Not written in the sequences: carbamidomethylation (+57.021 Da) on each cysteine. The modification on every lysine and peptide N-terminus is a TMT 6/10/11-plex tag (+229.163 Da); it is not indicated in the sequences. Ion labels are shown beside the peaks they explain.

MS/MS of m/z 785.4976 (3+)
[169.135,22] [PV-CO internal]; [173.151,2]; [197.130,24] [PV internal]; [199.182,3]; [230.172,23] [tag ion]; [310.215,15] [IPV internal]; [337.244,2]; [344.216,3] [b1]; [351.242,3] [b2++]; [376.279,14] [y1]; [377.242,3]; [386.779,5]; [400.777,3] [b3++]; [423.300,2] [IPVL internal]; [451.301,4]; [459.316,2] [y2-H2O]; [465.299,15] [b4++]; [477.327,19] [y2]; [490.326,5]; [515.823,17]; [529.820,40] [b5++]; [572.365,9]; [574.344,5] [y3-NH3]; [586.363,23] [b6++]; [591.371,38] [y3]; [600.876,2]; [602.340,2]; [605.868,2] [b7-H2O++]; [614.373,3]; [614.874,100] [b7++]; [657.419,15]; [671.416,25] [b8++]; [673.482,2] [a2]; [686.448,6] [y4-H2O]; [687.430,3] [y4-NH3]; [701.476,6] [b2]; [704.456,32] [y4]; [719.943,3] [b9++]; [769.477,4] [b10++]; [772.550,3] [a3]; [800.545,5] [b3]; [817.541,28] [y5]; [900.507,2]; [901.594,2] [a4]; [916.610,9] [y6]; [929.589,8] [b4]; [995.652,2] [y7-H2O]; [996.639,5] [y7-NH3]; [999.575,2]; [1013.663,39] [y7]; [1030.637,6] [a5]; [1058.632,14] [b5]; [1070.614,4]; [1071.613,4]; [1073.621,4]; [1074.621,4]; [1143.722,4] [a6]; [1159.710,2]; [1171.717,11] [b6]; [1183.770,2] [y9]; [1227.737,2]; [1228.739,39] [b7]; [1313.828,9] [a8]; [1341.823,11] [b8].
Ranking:
1. NKVEELGIPVLLNTK (near certain, 99%)
Calculated mass: 2353.4553 Da
Intensity explained: 87%
Backbone bonds with an ion: 14 of 14
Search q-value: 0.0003
Source protein: Urocanate reductase (Dhaf_4309, B8FUP4)
Location: 180-194
Organism: Desulfitobacterium hafniense
Termini: one end was not made by the enzyme

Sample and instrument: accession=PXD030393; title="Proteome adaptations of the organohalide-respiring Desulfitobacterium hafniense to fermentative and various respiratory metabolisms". The sample analysed here came from Desulfitobacterium hafniense DCB-2. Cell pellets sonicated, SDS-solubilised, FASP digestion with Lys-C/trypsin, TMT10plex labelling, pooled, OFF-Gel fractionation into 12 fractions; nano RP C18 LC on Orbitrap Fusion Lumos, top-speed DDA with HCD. The sample: strain: DCB-2; material: cells; extract: OFF-Gel peptide fraction; fraction: 07. Peptides were produced with trypsin as the protease. For these measurements the instrument was Orbitrap Fusion Lumos and fragmentation was done by HCD.